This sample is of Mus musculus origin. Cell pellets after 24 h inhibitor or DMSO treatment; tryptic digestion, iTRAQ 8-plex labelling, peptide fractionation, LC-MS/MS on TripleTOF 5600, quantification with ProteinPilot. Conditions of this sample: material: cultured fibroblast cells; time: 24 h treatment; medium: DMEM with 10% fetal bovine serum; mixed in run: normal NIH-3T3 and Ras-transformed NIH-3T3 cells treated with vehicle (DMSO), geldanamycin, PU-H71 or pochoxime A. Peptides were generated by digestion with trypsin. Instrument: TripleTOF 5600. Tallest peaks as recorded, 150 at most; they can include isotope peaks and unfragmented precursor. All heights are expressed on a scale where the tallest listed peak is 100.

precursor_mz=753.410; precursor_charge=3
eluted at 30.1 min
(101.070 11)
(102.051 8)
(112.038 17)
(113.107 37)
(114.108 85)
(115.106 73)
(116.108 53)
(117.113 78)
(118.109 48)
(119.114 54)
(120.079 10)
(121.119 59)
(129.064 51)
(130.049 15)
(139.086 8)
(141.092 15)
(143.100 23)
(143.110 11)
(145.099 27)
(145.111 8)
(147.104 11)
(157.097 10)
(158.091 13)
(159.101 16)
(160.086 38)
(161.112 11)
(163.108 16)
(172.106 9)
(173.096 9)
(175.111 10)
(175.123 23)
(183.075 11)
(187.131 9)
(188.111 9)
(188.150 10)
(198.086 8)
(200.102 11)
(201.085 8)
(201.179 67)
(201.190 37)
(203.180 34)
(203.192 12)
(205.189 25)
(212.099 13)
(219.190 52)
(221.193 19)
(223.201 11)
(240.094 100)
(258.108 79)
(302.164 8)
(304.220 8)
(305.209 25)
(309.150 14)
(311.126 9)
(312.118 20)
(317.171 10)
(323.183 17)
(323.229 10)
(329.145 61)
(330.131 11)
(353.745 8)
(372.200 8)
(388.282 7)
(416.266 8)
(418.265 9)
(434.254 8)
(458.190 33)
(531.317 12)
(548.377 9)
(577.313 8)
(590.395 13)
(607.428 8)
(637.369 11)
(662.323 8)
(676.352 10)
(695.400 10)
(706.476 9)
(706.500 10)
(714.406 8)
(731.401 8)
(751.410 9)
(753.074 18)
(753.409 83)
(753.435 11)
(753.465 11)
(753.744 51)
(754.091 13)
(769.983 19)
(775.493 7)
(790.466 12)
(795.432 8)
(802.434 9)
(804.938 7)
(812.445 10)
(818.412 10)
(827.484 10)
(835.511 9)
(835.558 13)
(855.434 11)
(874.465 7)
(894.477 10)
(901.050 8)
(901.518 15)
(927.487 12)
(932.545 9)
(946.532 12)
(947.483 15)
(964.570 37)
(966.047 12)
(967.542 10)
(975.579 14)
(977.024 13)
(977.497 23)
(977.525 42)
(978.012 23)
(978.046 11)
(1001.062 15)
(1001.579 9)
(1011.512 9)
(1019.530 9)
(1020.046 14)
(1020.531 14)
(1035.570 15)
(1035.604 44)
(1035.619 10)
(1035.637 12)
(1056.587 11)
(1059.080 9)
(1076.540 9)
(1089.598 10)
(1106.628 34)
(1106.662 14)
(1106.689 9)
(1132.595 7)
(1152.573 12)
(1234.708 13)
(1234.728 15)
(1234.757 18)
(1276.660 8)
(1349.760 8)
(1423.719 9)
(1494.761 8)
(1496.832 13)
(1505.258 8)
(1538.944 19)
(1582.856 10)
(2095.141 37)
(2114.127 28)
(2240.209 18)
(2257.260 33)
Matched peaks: 607.428 is y2 +K[iTRAQ8plex]R, 706.476 is y3 +V, 353.745 is y3²⁺, 835.511 is y4 +E, 418.265 is y4²⁺, 964.570 is y5 +E, 1035.604 is y6 +A, 1106.662 is y7 +A, 1538.944 is y8 +K[iTRAQ8plex], 769.983 is y8²⁺, 827.484 is y9²⁺ +D, 1001.062 is y12²⁺ +AEF, 130.049 is b1 +[Acetyl]-S, 258.108 is b2 +Q, 329.145 is b3 +A, 458.190 is b4 +E, 1152.573 is b7 +FDK[iTRAQ8plex], 1423.719 is b10 +AAE, 158.091 is y1-NH3, 590.395 is y2-NH3, 1089.598 is y7-NH3, 1056.587 is y13-NH3²⁺, 240.094 is b2-H2O, 312.118 is b3-NH3, 1276.660 is b9-H2O, 753.409 is prec³⁺, 330.131 is int(AEE), 695.400 is int(FDK[iTRAQ8plex]), 101.070 is imm. Q, 113.107 is tag reporter, 114.108 is tag reporter, 115.106 is tag reporter, 116.108 is tag reporter, 117.113 is tag reporter, 118.109 is tag reporter, 119.114 is tag reporter, 121.119 is tag reporter, 753.744 is prec³⁺ isotope
Proposed sequence: [Acetyl]-SQAEFDK[iTRAQ8plex]AAEEVK[iTRAQ8plex]R
Confidence: 99%
PTMs: acetylation on the N-terminus, an iTRAQ 8-plex tag on K7 and an iTRAQ 8-plex tag on K13 | Calculated monoisotopic mass: 2257.2164 Da | Matched intensity: 43% | Bond coverage: 12 of 13 | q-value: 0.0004 | Protein match: Acyl-CoA-binding protein (Dbi, P31786) | Protein positions: 2-15 | Species: Mus musculus